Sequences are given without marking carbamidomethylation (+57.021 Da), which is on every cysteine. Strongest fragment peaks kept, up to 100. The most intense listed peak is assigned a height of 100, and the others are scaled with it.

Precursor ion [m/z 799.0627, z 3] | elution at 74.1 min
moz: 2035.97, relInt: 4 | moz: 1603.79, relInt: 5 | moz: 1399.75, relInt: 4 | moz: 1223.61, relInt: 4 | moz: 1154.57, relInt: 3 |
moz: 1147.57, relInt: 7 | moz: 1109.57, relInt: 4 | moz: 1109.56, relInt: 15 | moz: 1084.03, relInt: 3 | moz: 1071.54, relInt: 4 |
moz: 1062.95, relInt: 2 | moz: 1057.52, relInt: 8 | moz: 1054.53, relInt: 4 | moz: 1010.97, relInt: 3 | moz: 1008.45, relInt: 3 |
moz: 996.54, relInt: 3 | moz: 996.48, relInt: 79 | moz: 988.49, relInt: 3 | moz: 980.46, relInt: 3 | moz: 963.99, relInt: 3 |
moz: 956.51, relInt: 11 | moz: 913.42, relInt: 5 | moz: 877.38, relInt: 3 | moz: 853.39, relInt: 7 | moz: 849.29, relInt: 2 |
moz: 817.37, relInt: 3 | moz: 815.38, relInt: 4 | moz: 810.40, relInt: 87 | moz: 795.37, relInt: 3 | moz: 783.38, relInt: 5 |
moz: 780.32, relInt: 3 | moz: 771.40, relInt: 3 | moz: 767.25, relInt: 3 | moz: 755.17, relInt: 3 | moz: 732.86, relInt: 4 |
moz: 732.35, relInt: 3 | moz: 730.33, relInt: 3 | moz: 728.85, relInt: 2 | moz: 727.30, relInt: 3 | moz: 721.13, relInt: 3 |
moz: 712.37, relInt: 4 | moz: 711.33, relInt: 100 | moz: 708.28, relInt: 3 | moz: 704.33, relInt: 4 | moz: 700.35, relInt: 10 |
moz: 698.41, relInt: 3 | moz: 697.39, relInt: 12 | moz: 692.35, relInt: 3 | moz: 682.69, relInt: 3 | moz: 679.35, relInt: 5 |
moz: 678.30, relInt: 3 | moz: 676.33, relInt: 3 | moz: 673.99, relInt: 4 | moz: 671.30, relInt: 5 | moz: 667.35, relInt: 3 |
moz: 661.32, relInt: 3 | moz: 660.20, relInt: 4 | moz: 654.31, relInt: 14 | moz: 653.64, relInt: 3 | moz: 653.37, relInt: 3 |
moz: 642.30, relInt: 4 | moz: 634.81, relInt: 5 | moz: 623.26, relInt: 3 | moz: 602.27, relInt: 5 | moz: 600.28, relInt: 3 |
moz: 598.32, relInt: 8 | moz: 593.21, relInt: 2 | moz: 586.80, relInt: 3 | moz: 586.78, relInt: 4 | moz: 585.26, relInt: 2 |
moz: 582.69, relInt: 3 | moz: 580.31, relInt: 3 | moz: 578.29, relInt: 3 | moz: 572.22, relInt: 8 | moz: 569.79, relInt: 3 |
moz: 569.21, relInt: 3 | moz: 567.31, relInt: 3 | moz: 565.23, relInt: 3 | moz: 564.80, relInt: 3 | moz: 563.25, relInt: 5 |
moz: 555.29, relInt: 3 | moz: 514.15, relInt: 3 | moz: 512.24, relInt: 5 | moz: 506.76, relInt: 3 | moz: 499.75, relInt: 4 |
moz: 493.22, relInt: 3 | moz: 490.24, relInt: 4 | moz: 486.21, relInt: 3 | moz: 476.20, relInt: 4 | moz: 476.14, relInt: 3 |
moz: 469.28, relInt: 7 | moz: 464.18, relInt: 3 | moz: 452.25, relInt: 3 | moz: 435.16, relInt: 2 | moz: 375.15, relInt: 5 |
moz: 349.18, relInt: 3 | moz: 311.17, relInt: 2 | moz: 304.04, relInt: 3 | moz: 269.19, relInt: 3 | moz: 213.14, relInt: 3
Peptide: EVIQQVTGTDTNIWVGGYDATK 0.99
Chemical formula: C105H163N27O37 | Calculated mass: 2394.1703 Da | Precursor mass error: -1.7 ppm | Bond coverage: 11 of 21 | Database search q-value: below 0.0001 | Observed mass: 2394.166 Da
Fragment ions: 654.31 is y6; 711.33 is y7; 810.40 is y8; 996.48 is y9; 1109.56 is y10; 555.29 is y10++; 1223.61 is y11; 1084.03 is y20++; 598.32 is b5; 697.39 is b6; 956.51 is b9; 1071.54 is b10; 490.24 is y9-NH3++; 2035.97 is y19-H2O; 452.25 is b4-H2O; 580.31 is b5-H2O; 1154.57 is b11-H2O; 375.15 is int. TGTD; 469.28 is int. VIQQ

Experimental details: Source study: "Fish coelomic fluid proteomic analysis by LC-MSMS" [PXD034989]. Protease used: trypsin. Instrument = timsTOF Pro.